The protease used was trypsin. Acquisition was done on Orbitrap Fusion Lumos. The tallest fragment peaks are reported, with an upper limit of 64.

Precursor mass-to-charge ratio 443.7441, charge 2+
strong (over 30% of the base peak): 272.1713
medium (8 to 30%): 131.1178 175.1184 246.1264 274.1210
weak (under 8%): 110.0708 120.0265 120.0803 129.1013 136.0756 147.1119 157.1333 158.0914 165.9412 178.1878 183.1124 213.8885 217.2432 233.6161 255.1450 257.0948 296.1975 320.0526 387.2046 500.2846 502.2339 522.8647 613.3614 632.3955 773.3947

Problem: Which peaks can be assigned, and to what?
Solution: y(1) +R 175.1184, y(2) +P 272.1713, y(5) +LLD 613.3614, y(6) +C[Carbamidomethyl] 773.3947, b(2) +LC[Carbamidomethyl] 274.1210, b(3) +L 387.2046, b(4) +L 500.2846, y(1)-NH3 158.0914, y(2)-NH3 255.1450, a(2) 246.1264, int C[Carbamidomethyl]LLD 502.2339

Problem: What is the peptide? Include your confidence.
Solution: LC[Carbamidomethyl]LLDPR
P(correct): 99%

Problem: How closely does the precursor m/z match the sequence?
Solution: The m/z should be 443.7444 in theory, so the error is -0.6 ppm.

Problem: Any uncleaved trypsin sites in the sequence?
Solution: None present.

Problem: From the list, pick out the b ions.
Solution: b2, b3 and b4.

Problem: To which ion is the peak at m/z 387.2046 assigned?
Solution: Ion: b(3). m/z: 387.2046. Corresponds to the first 3 residues (LCL), charge 1+.